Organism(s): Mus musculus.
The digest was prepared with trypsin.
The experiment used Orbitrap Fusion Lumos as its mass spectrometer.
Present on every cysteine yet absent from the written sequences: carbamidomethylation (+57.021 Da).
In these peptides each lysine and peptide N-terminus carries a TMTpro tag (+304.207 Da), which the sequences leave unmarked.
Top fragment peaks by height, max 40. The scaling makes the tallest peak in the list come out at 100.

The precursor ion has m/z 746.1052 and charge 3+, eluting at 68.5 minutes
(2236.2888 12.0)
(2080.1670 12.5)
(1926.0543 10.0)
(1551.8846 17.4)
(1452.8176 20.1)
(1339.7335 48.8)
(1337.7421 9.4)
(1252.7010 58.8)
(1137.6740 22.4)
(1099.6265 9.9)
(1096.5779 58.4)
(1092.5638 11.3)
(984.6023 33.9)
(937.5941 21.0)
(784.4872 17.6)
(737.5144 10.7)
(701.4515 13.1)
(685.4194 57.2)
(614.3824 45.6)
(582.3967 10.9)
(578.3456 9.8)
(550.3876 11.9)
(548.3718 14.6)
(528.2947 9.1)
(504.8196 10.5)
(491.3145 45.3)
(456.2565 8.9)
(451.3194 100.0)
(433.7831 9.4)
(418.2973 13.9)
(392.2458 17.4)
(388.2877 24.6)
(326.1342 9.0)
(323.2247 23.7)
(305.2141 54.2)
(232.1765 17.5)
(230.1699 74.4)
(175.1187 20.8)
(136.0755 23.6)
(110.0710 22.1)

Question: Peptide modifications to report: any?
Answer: Yes. The peptide carries the following: deamidation on N6.

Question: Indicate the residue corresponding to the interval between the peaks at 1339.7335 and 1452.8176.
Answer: Subtraction gives 113.0841, which matches the residue mass of leucine or isoleucine (L/I) (113.0841).

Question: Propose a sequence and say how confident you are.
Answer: KEAAEN[+0.9840]SLVAYK - firm

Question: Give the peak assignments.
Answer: 451.3194 is y(1); 614.3824 is y(2); 685.4194 is y(3); 784.4872 is y(4); 984.6023 is y(6); 1099.6265 is y(7); 737.5144 is b(1); 433.7831 is b(2)^2; 937.5941 is b(3); 504.8196 is b(4)^2; 1137.6740 is b(5); 1252.7010 is b(6); 1339.7335 is b(7); 1452.8176 is b(8); 1551.8846 is b(9); 2236.2888 is precursor; 136.0755 is Imm-Y; 305.2141 is intact tag

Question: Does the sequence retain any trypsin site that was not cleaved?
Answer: The number of missed sites is 1: after K1.